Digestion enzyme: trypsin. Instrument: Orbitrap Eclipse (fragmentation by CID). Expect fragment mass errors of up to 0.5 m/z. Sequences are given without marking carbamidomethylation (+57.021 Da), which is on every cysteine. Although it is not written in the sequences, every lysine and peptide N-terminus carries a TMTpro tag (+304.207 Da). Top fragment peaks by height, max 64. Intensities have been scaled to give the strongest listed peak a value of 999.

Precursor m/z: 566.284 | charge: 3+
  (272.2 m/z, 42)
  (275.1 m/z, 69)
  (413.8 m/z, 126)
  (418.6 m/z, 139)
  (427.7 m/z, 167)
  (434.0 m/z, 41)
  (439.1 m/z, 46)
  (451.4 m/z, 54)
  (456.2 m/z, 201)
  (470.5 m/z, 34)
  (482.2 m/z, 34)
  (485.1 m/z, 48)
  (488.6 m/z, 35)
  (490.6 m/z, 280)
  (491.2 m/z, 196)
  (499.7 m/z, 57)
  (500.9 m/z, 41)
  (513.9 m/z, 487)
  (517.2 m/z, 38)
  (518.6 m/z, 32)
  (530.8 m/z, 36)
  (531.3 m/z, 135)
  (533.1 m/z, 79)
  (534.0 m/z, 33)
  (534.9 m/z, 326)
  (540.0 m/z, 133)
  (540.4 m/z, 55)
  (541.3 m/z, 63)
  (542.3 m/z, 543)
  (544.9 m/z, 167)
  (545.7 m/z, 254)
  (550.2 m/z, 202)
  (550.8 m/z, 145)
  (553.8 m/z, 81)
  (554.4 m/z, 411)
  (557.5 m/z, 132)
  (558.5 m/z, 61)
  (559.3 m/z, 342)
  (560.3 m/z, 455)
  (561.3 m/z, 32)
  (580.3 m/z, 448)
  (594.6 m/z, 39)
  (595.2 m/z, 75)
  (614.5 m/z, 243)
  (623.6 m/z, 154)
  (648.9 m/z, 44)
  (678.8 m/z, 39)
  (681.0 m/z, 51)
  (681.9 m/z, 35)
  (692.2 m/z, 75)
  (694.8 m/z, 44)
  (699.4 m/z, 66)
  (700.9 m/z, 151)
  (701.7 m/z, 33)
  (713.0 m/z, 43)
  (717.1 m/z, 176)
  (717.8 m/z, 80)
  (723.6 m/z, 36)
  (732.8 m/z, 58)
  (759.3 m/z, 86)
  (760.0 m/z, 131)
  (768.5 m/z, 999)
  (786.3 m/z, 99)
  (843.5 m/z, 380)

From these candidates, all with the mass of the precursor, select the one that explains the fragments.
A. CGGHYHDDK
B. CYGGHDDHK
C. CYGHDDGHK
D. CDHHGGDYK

Select D (CDHHGGDYK).

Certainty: firm, 99%
Peak annotations: 451.4 y(1), 614.5 y(2), 786.3 y(4), 843.5 y(5), 490.6 y(6)(2+), 559.3 y(7)(2+), 580.3 b(2), 427.7 b(4)(2+), 456.2 b(5)(2+), 542.3 b(7)(2+), 623.6 b(8)(2+), 699.4 b(3)-H2O, 560.3 precursor-H2O(3+)